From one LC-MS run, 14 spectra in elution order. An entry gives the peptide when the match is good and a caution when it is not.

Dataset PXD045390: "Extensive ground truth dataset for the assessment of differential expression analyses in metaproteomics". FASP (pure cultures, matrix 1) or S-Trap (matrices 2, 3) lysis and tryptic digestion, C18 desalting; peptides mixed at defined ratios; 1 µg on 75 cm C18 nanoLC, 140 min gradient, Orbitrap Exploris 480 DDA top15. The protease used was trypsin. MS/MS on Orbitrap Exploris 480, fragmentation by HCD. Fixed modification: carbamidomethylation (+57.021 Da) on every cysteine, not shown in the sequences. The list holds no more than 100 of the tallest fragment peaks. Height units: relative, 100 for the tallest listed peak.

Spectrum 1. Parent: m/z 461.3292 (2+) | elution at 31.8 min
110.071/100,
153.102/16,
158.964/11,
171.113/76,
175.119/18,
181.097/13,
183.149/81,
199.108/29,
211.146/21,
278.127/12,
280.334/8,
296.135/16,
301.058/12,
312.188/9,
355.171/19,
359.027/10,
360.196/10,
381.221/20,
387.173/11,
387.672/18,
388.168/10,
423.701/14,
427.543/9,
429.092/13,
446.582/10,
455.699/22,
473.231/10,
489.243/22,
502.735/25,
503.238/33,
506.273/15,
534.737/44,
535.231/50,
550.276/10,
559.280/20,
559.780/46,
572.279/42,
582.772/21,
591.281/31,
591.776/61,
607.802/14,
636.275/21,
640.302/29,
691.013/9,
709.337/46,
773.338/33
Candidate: no peptide assigned

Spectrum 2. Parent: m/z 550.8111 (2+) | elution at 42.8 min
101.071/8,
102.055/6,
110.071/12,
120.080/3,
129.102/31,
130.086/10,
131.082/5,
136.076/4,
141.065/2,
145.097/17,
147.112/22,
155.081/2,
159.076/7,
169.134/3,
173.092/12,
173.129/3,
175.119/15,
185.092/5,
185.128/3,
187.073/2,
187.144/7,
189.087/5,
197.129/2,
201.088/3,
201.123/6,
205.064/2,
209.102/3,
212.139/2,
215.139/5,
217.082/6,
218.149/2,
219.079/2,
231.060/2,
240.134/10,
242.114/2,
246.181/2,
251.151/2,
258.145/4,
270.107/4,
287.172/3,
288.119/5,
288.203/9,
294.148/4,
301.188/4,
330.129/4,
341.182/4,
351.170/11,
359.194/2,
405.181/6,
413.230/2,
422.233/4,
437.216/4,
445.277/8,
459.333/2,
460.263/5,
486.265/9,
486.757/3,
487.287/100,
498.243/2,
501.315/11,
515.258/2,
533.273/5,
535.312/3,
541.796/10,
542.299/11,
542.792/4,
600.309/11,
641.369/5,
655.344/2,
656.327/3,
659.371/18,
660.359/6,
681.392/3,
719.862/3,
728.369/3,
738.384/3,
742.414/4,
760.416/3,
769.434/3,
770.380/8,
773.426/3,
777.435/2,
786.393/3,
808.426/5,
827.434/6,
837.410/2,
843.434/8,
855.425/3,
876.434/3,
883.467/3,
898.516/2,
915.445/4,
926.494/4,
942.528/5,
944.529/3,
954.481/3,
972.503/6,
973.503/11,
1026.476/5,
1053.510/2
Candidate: RGSIADQVVR
Conf.: unlikely, 25%
Not ruled out: RGSLADQVVR (unlikely, 25%)
Fragment matches (top candidate): {"y(1)": 175.119, "b(6)": 600.309, "y(4)": 501.315, "parent-NH3²⁺": 542.299, "imm Q": 101.071, "b(8)": 827.434, "b(9)": 926.494, "b(7)": 728.369, "a(9)": 898.516}
Likely also present: AGLAEDVAQVK, 2+, precursor 550.80. Ions: y(1) 147.112, y(2) 246.181, y(4) 445.277, b(7) 656.327, y(6) 659.371, b(9) 855.425

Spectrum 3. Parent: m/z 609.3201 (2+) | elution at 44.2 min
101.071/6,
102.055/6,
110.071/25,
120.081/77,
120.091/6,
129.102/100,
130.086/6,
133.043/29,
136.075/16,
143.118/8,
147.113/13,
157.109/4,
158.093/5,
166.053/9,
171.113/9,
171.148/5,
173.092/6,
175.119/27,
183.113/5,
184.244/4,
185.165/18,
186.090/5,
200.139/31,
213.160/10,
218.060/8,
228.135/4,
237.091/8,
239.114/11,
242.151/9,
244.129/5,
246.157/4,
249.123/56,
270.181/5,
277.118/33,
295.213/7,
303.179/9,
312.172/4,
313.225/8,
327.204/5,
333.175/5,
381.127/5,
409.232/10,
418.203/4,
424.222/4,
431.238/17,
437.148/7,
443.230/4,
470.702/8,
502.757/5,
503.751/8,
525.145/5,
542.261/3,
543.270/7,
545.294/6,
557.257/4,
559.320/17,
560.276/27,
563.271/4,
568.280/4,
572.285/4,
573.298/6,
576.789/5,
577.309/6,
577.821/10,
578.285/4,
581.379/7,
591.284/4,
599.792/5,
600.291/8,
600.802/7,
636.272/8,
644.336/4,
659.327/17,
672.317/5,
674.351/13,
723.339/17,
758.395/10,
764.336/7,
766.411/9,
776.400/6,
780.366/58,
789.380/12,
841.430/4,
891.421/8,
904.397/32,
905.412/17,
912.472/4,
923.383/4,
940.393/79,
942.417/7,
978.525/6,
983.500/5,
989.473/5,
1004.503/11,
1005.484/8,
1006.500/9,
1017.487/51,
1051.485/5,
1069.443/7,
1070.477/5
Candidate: no reliable match
Seems to contain ions of: FECGYEQGAR, 2+, precursor 608.76. Ions: y(1) 175.119, y(2) 246.157, b(2) 277.118, y(3) 303.179, y(4) 431.238, b(3) 437.148, y(5) 560.276, y(6) 723.339, y(7) 780.366, y(8) 940.393, y(9) 1069.443

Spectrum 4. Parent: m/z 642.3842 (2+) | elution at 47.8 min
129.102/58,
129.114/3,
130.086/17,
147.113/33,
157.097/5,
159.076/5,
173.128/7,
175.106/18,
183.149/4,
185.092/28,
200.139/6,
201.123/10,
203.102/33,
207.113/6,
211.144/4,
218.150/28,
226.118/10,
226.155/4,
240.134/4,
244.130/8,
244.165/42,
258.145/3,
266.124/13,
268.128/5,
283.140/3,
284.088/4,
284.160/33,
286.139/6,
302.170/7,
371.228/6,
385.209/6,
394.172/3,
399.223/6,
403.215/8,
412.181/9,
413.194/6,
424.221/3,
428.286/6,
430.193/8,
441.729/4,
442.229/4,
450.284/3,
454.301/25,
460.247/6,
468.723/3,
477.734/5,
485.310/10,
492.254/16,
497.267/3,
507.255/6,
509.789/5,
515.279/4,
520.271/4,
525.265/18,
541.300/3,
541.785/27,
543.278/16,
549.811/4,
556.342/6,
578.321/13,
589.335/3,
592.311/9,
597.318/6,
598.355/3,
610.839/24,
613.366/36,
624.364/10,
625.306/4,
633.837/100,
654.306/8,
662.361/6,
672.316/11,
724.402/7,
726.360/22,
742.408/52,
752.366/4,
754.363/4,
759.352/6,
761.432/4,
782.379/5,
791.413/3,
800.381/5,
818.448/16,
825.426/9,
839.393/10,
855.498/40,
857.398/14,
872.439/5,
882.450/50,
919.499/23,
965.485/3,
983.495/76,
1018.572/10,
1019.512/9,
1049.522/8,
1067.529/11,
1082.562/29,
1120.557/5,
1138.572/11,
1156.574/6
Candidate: not identified
Seems to contain ions of: EGDKLEGAGPLAK, 2+, precursor 642.84. Ions: y(1) 147.113, y(2) 218.150, y(4) 428.286, b(4) 430.193, y(5) 485.310, b(5) 543.278, y(6) 556.342, y(7) 613.366, b(6) 672.316, y(8) 742.408, b(8) 800.381, y(9) 855.498, b(9) 857.398, b(12) 1138.572

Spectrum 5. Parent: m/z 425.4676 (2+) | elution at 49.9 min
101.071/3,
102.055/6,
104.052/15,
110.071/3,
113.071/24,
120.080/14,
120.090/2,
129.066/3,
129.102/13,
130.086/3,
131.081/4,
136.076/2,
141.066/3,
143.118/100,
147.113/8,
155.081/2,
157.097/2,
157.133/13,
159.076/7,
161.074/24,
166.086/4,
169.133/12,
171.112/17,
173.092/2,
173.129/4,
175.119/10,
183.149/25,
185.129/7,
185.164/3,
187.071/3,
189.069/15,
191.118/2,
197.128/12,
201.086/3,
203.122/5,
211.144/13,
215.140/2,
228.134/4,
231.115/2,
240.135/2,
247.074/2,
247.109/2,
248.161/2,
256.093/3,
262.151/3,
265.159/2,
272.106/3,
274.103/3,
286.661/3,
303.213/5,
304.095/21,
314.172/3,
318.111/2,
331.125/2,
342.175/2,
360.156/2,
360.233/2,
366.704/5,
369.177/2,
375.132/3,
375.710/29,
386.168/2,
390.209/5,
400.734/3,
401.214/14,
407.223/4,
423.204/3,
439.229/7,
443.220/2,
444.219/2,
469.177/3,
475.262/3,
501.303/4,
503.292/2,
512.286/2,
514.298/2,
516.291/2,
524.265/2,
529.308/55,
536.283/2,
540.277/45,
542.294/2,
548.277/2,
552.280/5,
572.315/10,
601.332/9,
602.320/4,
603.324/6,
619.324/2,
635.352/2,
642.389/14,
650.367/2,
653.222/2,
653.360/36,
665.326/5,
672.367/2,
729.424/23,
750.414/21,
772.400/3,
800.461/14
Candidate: no peptide assigned
Seems to contain ions of: AVGMDASLPERK, 3+, precursor 425.22. Ions: y(1) 147.113, b(2) 171.112, b(3) 228.134, y(2) 303.213, y(4) 529.308, y(5) 642.389, y(6) 729.424, y(7) 800.461

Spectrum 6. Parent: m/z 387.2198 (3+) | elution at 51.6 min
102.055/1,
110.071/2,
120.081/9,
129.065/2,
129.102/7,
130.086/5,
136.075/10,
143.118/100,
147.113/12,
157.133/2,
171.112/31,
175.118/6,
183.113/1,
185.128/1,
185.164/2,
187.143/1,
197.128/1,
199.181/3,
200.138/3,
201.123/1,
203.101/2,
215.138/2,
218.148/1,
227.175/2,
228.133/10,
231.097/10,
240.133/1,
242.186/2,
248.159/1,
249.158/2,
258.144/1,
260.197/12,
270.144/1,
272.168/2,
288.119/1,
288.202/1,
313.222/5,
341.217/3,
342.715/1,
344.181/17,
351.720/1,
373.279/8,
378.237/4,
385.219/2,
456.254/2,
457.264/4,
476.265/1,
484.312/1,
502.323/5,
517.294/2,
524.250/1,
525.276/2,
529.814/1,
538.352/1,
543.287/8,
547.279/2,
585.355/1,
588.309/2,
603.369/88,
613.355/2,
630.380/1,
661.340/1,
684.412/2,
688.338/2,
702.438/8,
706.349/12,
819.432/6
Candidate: LGGILYSAHTK
Conf.: confident, 99%
Not ruled out: none found
Fragment matches: {"a(2)": 143.118, "b(2)": 171.112, "y(6)": 706.349, "y(1)": 147.113, "imm Y": 136.075, "b(3)": 228.133, "y(5)": 543.287, "y(1)-H2O": 129.102, "y(7)": 819.432, "y(1)-NH3": 130.086, "a(4)": 313.222, "int(IL-CO)": 199.181, "b(4)": 341.217, "a(3)": 200.138, "y(3)": 385.219, "int(IL)": 227.175, "y(4)": 456.254, "imm H": 110.071, "y(6)-H2O": 688.338, "y(5)-H2O": 525.276, "y(2)": 248.159}
Likely also present: AVTEIIK, 2+, precursor 387.24. Ions: y(2) 260.197, y(3) 373.279, y(4) 502.323, y(5) 603.369, y(6) 702.438

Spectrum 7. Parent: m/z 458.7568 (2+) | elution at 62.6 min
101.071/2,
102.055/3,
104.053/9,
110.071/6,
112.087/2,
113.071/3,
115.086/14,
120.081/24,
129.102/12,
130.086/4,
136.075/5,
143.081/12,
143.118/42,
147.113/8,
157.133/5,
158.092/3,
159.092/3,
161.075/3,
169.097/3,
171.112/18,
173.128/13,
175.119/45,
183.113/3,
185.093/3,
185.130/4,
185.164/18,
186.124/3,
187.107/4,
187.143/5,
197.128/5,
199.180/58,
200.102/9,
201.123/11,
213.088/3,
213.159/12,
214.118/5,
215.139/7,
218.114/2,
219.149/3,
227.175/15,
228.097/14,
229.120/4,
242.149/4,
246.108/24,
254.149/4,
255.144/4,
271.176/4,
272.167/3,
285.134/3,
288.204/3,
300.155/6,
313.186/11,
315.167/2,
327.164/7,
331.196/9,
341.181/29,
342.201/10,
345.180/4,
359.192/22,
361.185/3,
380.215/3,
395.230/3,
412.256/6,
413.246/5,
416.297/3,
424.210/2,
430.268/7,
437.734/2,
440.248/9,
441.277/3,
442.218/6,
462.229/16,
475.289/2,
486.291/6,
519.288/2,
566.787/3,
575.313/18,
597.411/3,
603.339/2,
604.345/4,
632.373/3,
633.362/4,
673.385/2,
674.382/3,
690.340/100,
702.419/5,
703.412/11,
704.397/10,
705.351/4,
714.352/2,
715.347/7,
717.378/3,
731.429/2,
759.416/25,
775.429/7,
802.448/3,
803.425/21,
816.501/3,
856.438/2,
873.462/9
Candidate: IIDITADR
Conf.: probable, 95%
Not ruled out: none found
Fragment matches: {"y(6)": 690.340, "a(2)": 199.180, "y(1)": 175.119, "y(7)": 803.425, "y(5)": 575.313, "y(4)": 462.229, "b(2)": 227.175, "b(3)": 342.201, "y(1)-NH3": 158.092, "y(3)": 361.185, "imm R-NH3": 112.087}
Likely also present: AVAAGMNPMDLKR, 3+, precursor 458.57. Ions: b(2) 171.112, b(3) 242.149, b(4) 313.186, y(3) 416.297, y(6) 759.416, y(7) 873.462

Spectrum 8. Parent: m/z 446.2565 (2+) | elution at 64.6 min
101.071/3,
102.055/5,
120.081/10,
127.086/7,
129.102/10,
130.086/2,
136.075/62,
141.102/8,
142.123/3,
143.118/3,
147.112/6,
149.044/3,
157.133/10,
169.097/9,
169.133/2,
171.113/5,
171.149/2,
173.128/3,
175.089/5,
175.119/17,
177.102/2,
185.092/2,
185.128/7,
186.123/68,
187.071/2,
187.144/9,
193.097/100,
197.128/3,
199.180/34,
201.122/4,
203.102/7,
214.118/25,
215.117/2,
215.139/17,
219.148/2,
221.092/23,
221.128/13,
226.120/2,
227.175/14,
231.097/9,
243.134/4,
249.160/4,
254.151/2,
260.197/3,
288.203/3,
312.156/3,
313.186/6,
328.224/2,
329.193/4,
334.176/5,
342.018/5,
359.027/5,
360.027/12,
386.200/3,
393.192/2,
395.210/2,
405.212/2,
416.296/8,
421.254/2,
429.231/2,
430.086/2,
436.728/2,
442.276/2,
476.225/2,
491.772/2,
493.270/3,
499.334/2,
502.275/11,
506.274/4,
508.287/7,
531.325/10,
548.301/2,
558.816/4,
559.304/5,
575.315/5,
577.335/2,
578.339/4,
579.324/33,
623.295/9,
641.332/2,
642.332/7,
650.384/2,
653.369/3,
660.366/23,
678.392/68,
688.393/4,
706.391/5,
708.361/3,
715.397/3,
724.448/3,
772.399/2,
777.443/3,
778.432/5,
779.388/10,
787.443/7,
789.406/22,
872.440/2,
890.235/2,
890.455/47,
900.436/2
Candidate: NVVASFVR
Conf.: possible, 60%
Not ruled out: none found
Fragment matches: {"y(6)": 678.392, "a(2)": 186.123, "y(5)": 579.324, "b(2)": 214.118, "y(1)": 175.119, "imm F": 120.081, "y(4)": 508.287, "b(3)": 313.186, "int(VASF)": 405.212, "y(3)": 421.254}
Likely also present: GYLLTEEDKLR, 3+, precursor 446.24. Ions: b(2) 221.092, y(2) 288.203, b(3) 334.176, y(3) 416.296, y(4) 531.325, y(5) 660.366, y(6) 789.406, y(7) 890.455

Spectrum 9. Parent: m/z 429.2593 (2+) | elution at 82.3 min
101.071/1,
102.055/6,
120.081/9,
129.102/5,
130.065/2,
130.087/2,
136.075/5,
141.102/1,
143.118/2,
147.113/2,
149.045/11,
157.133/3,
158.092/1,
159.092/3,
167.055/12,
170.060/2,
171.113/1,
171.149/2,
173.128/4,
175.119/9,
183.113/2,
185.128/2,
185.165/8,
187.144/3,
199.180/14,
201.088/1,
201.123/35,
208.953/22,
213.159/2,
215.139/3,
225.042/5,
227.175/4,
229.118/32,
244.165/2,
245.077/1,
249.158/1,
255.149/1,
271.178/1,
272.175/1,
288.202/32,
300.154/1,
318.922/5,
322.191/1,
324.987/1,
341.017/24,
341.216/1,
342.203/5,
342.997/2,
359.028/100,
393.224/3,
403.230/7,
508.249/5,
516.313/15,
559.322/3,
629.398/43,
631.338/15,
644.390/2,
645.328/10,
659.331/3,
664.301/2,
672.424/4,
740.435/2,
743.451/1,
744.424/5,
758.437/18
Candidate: VELIDLR
Conf.: likely, 65%
Not ruled out: VELLDIR (unlikely, 30%)
Fragment matches (top candidate): {"y(5)": 629.398, "a(2)": 201.123, "y(2)": 288.202, "b(2)": 229.118, "y(6)": 758.437, "y(4)": 516.313, "y(1)": 175.119, "y(3)": 403.230, "imm E": 102.055, "b(3)": 342.203, "y(6)-H2O": 740.435, "y(1)-NH3": 158.092, "y(2)-NH3": 271.178}

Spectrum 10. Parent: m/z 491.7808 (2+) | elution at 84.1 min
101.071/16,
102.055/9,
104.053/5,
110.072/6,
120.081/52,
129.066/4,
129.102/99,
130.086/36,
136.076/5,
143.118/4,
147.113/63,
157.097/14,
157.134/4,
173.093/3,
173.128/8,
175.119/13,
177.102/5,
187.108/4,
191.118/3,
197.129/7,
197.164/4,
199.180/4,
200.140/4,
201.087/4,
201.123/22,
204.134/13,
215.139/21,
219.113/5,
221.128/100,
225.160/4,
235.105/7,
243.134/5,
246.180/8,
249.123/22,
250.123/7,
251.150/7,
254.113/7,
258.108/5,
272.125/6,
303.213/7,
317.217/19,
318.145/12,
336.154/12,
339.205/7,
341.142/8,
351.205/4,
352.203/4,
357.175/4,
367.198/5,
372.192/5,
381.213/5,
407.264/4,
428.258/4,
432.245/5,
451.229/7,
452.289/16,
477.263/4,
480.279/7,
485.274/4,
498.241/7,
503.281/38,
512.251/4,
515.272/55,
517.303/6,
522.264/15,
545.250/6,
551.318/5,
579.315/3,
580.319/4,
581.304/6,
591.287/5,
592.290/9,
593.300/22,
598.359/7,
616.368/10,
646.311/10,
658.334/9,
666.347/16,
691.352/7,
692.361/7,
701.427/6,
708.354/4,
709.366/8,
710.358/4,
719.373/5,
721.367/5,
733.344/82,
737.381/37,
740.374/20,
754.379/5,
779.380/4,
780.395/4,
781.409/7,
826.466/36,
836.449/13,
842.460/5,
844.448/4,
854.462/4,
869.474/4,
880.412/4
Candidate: unidentified
Seems to contain ions of: TFSMPGWR, 2+, precursor 491.23. Ions: y(1) 175.119, b(2) 249.123, b(3) 336.154, y(4) 515.272, y(5) 646.311, y(6) 733.344, y(7) 880.412

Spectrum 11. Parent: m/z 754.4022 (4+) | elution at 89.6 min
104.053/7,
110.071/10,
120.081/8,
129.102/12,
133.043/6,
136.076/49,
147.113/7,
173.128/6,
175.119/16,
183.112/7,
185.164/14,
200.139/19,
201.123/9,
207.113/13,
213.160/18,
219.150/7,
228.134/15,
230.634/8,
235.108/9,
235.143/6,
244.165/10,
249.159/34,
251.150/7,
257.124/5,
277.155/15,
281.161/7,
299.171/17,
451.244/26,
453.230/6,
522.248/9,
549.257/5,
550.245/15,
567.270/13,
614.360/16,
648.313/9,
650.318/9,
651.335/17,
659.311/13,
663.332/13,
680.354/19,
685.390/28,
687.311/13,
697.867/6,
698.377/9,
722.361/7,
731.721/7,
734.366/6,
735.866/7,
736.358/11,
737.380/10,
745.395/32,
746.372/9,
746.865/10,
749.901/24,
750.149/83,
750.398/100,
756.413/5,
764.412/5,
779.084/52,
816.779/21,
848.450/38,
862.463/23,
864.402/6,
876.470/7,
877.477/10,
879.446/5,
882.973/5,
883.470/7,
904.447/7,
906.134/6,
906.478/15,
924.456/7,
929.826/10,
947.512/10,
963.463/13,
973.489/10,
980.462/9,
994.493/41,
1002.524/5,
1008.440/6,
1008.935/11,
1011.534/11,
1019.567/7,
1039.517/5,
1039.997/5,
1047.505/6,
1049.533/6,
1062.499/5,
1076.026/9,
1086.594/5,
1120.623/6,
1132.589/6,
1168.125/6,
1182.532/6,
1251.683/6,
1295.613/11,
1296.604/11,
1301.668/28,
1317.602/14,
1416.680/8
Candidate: QVAMHIAATAPLAIRPEEVDAAVAERER
Conf.: probable, 90%
Not ruled out: none found
Fragment matches: {"parent-NH3⁴⁺ isotope": 750.398, "parent-NH3⁴⁺": 750.149, "y(22)³⁺": 779.084, "y(8)²⁺": 451.244, "parent-H2O⁴⁺": 749.901, "y(24)³⁺": 862.463, "y(23)³⁺": 816.779, "b(6)": 680.354, "a(2)": 200.139, "b(3)": 299.171, "y(1)": 175.119, "b(2)": 228.134, "b(5)-NH3": 550.245, "b(5)": 567.270, "b(6)-NH3": 663.332, "b(17)-NH3²⁺": 877.477, "imm H": 110.071, "y(26)³⁺": 929.826, "y(3)²⁺": 230.634, "y(8)-H2O": 883.470, "imm M": 104.053, "y(13)²⁺": 735.866, "b(3)-H2O": 281.161, "y(20)³⁺": 731.721, "b(7)-NH3": 734.366, "y(25)³⁺": 906.134, "y(22)²⁺": 1168.125, "b(9)-H2O²⁺": 453.230, "y(21)²⁺": 1132.589, "y(18)-NH3²⁺": 1002.524, "b(5)-H2O": 549.257}
Likely also present: LYTEGYHVPAGEVYAAVEAPK, 3+, precursor 755.38. Ions: y(1) 147.113, y(2) 244.165, b(2) 277.155, y(7) 685.390, y(8) 848.450, y(9) 947.512, y(13) 1301.668, b(12) 1317.602, b(13) 1416.680

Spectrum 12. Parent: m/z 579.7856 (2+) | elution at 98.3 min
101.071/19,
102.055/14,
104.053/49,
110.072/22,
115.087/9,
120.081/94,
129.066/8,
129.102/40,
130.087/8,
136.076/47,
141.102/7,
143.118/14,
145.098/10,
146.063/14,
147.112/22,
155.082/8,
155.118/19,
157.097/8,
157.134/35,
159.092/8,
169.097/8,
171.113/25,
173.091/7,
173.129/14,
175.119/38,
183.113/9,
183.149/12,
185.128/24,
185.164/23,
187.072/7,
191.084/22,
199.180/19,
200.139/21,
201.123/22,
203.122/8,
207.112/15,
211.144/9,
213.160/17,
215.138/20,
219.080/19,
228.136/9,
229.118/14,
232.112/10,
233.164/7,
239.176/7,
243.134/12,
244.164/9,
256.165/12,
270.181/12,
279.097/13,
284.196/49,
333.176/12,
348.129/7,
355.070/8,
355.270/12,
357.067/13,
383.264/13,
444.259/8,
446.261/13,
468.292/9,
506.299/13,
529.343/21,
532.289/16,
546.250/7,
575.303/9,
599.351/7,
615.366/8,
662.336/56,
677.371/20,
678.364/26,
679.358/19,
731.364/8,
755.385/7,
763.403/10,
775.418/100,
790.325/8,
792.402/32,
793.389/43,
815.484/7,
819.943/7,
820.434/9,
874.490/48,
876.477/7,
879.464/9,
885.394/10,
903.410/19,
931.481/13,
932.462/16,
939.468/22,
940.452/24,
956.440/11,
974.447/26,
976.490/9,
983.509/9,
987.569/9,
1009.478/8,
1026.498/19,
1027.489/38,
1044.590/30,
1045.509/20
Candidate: no reliable match

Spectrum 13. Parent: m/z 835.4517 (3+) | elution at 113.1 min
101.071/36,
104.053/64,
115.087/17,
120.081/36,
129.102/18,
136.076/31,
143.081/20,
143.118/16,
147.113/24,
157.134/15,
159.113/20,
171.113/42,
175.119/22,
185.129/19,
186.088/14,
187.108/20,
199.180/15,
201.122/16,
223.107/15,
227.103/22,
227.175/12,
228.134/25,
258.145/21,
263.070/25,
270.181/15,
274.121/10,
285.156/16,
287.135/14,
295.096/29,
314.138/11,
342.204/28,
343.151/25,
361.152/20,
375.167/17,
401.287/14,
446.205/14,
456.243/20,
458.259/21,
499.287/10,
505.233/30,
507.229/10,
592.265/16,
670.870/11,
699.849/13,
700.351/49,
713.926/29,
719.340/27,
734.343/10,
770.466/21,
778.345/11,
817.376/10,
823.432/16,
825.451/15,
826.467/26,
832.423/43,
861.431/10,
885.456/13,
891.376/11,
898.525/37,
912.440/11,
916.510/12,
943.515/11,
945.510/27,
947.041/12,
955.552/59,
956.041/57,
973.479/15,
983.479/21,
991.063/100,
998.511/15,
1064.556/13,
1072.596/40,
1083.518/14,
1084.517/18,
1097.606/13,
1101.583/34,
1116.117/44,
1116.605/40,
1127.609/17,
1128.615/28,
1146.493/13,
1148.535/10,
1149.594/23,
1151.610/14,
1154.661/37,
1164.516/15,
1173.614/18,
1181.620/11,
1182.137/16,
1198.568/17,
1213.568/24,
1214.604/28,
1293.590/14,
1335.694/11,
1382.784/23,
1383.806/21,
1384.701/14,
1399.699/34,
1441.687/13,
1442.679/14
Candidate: AAMSYANQQLGTAILLGREDLIR
Conf.: probable, 90%
Not ruled out: none found
Fragment matches: {"y(18)²⁺": 991.063, "imm M": 104.053, "y(17)²⁺": 955.552, "y(20)²⁺": 1116.117, "y(19)²⁺": 1072.596, "y(16)²⁺": 898.525, "imm Q": 101.071, "imm Y": 136.076, "y(13)²⁺": 713.926, "int(DLI)": 342.204, "y(1)": 175.119, "y(14)²⁺": 770.466, "b(2)": 143.081, "b(4)": 361.152, "a(2)": 115.087, "y(3)": 401.287, "y(17)-NH3²⁺": 947.041, "y(21)²⁺": 1181.620, "b(3)": 274.121, "y(4)-NH3": 499.287}

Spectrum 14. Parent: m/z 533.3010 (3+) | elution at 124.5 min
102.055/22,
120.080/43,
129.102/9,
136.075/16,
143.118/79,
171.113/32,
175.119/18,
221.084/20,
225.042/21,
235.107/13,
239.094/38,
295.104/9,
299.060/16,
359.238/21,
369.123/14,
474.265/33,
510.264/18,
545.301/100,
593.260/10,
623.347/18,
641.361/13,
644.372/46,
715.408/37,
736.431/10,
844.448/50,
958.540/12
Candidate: GLGTGAALIEAVADLAR
Conf.: confident, 99%
Not ruled out: none found
Fragment matches: {"y(5)": 545.301, "a(2)": 143.118, "y(8)": 844.448, "y(6)": 644.372, "y(7)": 715.408, "y(4)": 474.265, "b(2)": 171.113, "imm E": 102.055, "y(3)": 359.238, "b(8)-H2O": 623.347, "y(1)": 175.119, "b(7)-H2O": 510.264, "b(8)": 641.361, "b(9)-H2O": 736.431}